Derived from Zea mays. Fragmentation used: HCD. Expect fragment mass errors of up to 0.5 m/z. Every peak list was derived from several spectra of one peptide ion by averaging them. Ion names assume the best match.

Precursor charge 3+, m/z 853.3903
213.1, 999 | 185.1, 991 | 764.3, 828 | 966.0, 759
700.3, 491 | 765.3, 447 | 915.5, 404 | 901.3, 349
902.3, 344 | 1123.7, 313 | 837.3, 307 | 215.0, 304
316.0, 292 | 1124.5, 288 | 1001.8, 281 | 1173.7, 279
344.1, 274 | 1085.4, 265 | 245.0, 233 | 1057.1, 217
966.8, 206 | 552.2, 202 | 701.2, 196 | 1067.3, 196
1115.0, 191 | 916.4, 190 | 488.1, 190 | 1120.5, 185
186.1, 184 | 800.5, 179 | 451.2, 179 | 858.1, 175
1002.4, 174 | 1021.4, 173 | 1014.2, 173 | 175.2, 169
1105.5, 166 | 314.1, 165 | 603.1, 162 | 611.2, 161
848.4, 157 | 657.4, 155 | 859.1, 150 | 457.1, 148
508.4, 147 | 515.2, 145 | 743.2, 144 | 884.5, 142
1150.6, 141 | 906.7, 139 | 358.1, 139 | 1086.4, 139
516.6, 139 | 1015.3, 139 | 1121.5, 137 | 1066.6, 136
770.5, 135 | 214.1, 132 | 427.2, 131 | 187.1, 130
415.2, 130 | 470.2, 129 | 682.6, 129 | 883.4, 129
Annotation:
y1 175.2
a2 185.1
b2 213.1
b4 427.2
y3 451.2
y4 552.2
y16³⁺ 611.2
a7 700.3
y13²⁺ 743.2
y6 764.3
y6 13C 765.3
y7-H2O 883.4
y7 901.3
y18²⁺ 1001.8
y19²⁺ 1066.6
y9 1085.4
y9 13C 1086.4
y20²⁺ 1123.7
y21²⁺ 1173.7
Top hit: LVVDEATN(+0.98)DDN(+0.98)SVVALHPDTM(+15.99)ER
Confidence: 0.99
Alternatives: none
Formula: C105H168N28O44S; Theoretical neutral mass: 2557.1490 Da; Intensity explained: 42%; Backbone bonds with an ion: 12 of 22; Residues the ladder does not order: L1-V2, A6-T7, N8-D10, N11-V14, A15-L16, P18-D19, M21-E22